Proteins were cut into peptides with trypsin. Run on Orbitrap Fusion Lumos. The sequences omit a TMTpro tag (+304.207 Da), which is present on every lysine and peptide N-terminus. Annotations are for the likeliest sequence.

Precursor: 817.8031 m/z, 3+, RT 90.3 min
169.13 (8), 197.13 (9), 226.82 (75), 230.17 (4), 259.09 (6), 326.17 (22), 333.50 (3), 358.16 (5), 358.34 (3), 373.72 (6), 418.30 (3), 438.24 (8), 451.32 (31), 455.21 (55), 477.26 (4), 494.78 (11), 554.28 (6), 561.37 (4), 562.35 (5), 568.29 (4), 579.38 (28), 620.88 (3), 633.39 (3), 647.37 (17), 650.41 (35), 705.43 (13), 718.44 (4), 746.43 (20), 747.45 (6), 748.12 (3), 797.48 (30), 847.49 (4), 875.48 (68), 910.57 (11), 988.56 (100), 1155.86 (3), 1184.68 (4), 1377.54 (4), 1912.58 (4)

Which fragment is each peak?
169.13 is PV-CO internal; 197.13 is PV internal; 259.09 is EE internal; 326.17 is PVE internal; 358.16 is VEE internal; 451.32 is y1; 455.21 is PVEE internal; 477.26 is b2; 561.37 is y2-H2O; 562.35 is a3; 579.38 is y2; 633.39 is y3-NH3; 647.37 is b4; 650.41 is y3; 718.44 is a5; 746.43 is b5; 797.48 is y4; 847.49 is a6; 875.48 is b6; 910.57 is y5; 988.56 is b7; 1184.68 is b9

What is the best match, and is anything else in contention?
GDLGVEIPVEEVIFAQK, 99%

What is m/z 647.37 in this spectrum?
m/z 647.37 is labelled b4, which refers to the first 4 residues (GDLG), charge 1+.

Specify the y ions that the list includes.
y1, y2, y3, y4 and y5.